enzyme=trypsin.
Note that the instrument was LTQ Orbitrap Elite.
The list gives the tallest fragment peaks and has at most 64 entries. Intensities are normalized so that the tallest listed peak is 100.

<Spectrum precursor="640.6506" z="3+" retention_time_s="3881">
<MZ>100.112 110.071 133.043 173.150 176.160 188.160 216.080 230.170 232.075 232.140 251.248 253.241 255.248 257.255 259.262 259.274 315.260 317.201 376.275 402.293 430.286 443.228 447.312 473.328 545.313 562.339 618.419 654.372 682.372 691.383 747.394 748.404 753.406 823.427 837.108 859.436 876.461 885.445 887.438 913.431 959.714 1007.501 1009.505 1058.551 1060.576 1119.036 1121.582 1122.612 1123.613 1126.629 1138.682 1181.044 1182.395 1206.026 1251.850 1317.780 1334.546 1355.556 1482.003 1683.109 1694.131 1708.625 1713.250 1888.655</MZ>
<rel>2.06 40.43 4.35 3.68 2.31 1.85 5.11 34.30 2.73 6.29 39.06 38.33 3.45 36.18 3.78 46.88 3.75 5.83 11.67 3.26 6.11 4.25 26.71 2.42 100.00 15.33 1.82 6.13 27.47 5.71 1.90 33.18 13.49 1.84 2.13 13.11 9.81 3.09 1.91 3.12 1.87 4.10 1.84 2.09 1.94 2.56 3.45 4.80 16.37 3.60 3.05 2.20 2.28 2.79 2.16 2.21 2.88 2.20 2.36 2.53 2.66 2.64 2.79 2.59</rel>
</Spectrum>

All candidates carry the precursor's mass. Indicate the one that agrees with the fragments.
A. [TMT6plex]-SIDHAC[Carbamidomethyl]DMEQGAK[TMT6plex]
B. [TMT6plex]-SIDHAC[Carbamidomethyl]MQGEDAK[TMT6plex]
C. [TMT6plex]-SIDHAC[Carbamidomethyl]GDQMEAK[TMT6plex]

B fits best. Matched ions (b and y): 9 for A, 13 for B and 9 for C.

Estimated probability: 99%
Annotated peaks:
imm H: 110.071
imm C(cam): 133.043
whole tag: 230.170
internal AC[Carbamidomethyl]: 232.075
b1: 317.201
y1: 376.275
a2: 402.293
b2: 430.286
y2: 447.312
b3: 545.313
y3: 562.339
a4: 654.372
b4: 682.372
y4: 691.383
y5: 748.404
b5: 753.406
y6-NH3: 859.436
y6: 876.461
a6: 885.445
b6: 913.431
y7: 1007.501